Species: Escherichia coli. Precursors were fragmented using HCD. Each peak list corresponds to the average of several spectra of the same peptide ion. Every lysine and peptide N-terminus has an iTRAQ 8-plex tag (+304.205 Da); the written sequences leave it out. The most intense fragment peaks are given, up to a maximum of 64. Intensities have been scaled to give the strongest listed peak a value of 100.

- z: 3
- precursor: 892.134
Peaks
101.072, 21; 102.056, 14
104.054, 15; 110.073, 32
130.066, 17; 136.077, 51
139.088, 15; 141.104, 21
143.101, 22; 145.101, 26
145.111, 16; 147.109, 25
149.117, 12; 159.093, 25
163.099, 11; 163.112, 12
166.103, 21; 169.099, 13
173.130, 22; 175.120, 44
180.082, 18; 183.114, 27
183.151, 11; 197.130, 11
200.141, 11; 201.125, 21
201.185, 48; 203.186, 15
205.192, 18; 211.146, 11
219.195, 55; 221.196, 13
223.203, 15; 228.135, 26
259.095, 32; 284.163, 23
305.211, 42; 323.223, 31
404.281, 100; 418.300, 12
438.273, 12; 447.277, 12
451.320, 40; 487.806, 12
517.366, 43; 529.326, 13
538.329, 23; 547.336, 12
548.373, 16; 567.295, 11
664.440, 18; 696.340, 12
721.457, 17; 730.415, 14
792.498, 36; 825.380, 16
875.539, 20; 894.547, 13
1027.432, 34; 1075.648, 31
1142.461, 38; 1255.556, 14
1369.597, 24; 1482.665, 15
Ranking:
#1 VIFGATVTVLNLDSDEEQTYR [near certain]
Taxon: Escherichia coli
Order taken from the database: T6-V9, S14-D15, Q18-Y20
Fragment ions: Imm-Q = 101.072, Imm-E = 102.056, Imm-Y = 136.077, y1 = 175.120, cleaved tag = 305.211, b1 = 404.281, b2 = 517.366, y4 = 567.295, b3 = 664.440, y5 = 696.340, b4 = 721.457, b5 = 792.498, y6 = 825.380, b6-H2O = 875.539, y8 = 1027.432, b8-H2O = 1075.648, y9 = 1142.461, y10 = 1255.556, y11 = 1369.597, y12 = 1482.665